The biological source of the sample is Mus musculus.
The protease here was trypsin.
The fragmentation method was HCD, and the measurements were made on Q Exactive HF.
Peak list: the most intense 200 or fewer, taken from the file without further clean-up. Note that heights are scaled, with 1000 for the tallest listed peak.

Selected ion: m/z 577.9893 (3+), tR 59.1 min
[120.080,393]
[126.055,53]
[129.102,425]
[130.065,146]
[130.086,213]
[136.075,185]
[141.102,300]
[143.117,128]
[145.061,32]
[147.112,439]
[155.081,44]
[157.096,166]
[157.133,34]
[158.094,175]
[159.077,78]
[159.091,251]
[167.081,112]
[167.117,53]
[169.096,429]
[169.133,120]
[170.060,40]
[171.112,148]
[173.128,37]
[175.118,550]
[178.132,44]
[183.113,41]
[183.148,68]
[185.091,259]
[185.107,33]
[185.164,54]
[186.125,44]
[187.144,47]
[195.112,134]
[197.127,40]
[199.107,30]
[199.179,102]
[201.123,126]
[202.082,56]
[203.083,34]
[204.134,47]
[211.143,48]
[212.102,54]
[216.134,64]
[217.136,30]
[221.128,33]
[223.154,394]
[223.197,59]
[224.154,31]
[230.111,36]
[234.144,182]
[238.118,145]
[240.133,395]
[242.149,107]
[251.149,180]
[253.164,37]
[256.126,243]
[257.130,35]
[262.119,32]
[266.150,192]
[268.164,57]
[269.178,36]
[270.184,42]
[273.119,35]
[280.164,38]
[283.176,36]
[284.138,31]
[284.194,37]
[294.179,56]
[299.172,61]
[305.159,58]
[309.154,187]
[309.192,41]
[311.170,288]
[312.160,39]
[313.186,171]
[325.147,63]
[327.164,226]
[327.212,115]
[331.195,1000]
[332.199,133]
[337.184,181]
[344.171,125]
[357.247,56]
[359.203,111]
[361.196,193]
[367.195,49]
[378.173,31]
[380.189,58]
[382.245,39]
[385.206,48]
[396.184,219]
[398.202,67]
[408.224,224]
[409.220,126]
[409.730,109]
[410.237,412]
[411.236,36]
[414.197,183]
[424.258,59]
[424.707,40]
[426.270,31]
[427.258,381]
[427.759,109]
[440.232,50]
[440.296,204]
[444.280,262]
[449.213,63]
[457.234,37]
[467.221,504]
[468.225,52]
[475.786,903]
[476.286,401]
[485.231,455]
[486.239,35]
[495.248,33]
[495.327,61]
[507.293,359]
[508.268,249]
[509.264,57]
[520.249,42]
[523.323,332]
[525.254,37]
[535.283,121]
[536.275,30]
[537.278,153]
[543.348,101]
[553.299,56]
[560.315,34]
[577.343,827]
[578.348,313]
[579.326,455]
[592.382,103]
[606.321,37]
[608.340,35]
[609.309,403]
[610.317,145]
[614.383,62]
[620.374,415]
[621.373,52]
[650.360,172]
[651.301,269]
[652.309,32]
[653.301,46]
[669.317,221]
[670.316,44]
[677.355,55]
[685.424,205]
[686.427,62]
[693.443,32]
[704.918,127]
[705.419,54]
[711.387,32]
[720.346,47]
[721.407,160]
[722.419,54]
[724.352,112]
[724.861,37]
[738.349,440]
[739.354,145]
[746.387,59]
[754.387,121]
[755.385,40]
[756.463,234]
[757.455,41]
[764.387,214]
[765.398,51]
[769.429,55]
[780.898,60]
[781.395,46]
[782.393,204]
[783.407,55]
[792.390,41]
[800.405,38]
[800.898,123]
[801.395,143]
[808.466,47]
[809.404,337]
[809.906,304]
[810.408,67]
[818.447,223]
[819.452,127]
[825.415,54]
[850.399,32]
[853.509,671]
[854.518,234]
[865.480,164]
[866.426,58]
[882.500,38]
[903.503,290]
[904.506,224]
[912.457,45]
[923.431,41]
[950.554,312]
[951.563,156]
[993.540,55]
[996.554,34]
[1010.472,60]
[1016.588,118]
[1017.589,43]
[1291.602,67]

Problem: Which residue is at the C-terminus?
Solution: Lysine [K].

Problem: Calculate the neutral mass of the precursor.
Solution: Multiplying (m/z − 1.00728) by 3 gives a neutral mass of 1730.946 Da.

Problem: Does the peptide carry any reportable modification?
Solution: None.

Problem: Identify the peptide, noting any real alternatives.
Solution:
  SPAASAPSLPPAAAVLPSK [99%]

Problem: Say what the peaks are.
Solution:
129.102  y1-H2O
130.086  y1-NH3
141.102  internal PA-CO
147.112  y1
157.096  a2
159.077  internal AS
167.081  b2-H2O
167.117  internal PP-CO
169.096  internal PA
173.128  internal SL-CO
183.113  internal SL-H2O
183.148  internal LP-CO
185.091  b2
195.112  internal PP
201.123  internal SL
211.143  internal LP
212.102  internal AAS-H2O
216.134  y2-H2O
230.111  internal AAS
234.144  y2
238.118  b3-H2O
240.133  internal PAA
242.149  internal AAV
256.126  b3
257.130  b3 isotope
266.150  internal PPA
299.172  a4
309.154  b4-H2O
311.170  internal PAAA
313.186  y3-H2O
327.164  b4
331.195  y3
332.199  y3 isotope
337.184  internal PPAA
396.184  b5-H2O
398.202  internal PAASA
408.224  internal PPAAA
410.237  internal PAAAV
411.236  internal PAAAV isotope
414.197  b5
426.270  y4-H2O
427.258  y9++
427.759  y9++ isotope
444.280  y4
467.221  b6-H2O
468.225  b6-H2O isotope
475.786  y10++
476.286  y10++ isotope
485.231  b6
486.239  b6 isotope
507.293  internal PPAAAV
523.323  y11-H2O++
543.348  y5
614.383  y6
651.301  b8-H2O
652.309  b8-H2O isotope
669.317  b8
670.316  b8 isotope
685.424  y7
686.427  y7 isotope
756.463  y8
764.387  b9-H2O
782.393  b9
853.509  y9
854.518  y9 isotope
950.554  y10
951.563  y10 isotope
Apparently also in the isolation window: LGIRPPSSGQETFWR (3+, m/z 577.63): b2 171.112, y1 175.118, b3 284.194, y2 361.196, b4 440.296, y3 508.268, y4 609.309, y5 738.349, b8 808.466, b9 865.480, y7 923.431, b10 993.540, y11 1291.602